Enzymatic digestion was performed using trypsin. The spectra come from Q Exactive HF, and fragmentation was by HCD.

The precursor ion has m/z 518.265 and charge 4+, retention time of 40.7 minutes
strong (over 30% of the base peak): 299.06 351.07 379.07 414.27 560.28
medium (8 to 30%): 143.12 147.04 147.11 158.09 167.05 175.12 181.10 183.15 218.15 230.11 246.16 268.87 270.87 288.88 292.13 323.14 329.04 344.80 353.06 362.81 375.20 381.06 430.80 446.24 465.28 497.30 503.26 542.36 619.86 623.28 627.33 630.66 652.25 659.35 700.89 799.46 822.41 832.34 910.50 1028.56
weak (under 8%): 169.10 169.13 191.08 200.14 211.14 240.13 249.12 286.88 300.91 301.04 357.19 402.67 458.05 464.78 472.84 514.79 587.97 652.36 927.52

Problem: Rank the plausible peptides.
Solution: YQQHGM(+15.99)APLTQEQKPVAK
Confidence in the match: 0.99

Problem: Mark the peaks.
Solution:
| m/z | ion |
|---|---|
| 147.11 | y1 |
| 200.14 | y2-H2O |
| 218.15 | y2 |
| 292.13 | b2 |
| 414.27 | y4 |
| 514.79 | y9^2+ |
| 542.36 | y5 |
| 619.86 | y11^2+ |
| 799.46 | y7 |
| 832.34 | b7 |
| 910.50 | y8-NH3 |
| 927.52 | y8 |
| 1028.56 | y9 |

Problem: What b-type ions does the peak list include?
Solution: b2 and b7.

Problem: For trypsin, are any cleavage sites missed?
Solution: None.

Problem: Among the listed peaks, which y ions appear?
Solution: y1, y2, y4, y5, y7, y8, y9 and y11.